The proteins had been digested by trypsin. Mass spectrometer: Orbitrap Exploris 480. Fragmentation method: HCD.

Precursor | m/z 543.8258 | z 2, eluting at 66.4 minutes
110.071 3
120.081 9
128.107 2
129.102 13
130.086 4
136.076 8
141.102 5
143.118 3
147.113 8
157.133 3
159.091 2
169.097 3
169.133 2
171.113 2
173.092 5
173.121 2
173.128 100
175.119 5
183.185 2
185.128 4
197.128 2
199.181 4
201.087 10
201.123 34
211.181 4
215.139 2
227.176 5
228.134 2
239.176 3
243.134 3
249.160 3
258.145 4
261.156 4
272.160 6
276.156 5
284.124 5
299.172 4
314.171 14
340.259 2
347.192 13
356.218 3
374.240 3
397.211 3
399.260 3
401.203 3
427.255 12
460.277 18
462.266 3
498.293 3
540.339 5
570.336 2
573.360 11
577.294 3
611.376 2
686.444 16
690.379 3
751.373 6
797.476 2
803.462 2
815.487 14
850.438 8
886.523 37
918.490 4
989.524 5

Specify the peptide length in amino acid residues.
A total of 10 residues.

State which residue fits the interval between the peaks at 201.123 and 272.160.
Gap 71.037: alanine (A), residue mass 71.037.

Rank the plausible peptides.
SLAELILAEK
Reliability: 0.99

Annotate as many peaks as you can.
y1 147.11; y2 276.16; y3 347.19; y4 460.28; y5 573.36; y6 686.44; y7 815.49; y8 886.52; b2 201.12; b3 272.16; b4 401.20; y1-18 129.10; y1-17 130.09; y2-18 258.15; y7-18 797.48; a2 173.13; internal-LA-28 157.13; internal-AE-28 173.09; internal-LA 185.13; internal-LI-28 199.18; internal-AE 201.09; internal-EL-28 215.14; internal-LI 227.18; internal-EL 243.13; internal-LAE 314.17; internal-LIL 340.26; internal-ELI 356.22; internal-LAEL 427.26

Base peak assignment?
m/z 173.128 represents a2, namely the first 2 residues (SL), charge 1+, minus CO.

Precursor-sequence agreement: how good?
+3.5 ppm, based on a calculated m/z of 543.8239.

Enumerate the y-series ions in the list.
y1, y2, y3, y4, y5, y6, y7 and y8.